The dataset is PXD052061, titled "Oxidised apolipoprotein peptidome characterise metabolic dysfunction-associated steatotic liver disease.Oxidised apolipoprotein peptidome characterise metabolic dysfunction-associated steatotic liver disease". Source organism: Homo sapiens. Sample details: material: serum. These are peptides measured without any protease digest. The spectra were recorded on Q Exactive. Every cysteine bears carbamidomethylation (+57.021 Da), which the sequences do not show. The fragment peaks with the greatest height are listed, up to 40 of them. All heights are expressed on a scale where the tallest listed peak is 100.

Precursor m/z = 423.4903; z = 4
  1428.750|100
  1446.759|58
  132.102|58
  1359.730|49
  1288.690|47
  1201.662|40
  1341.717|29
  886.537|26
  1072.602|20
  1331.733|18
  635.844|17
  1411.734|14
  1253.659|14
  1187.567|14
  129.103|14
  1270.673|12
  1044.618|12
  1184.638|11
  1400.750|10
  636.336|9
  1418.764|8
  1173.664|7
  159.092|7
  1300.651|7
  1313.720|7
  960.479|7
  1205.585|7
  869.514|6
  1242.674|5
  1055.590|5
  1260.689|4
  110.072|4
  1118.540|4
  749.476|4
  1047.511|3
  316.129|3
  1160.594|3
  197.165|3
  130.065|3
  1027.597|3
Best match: KITHRIHWESASLL (99%)
PTMs: none
Matched intensity: 78%
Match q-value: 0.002
Order taken from the database: K1-I6, W8-E9
Assignments: 110.072 Imm-H; 132.102 y_1; 159.092 Imm-W; 316.129 internal WE; 635.844 b_10-H2O++; 636.336 b_10-NH3++; 749.476 b_6; 869.514 b_7-NH3; 886.537 b_7; 1055.590 b_8-NH3; 1173.664 a_9; 1184.638 b_9-NH3; 1201.662 b_9; 1260.689 a_10; 1270.673 b_10-H2O; 1288.690 b_10; 1331.733 a_11; 1341.717 b_11-H2O; 1359.730 b_11; 1418.764 a_12; 1428.750 b_12-H2O; 1446.759 b_12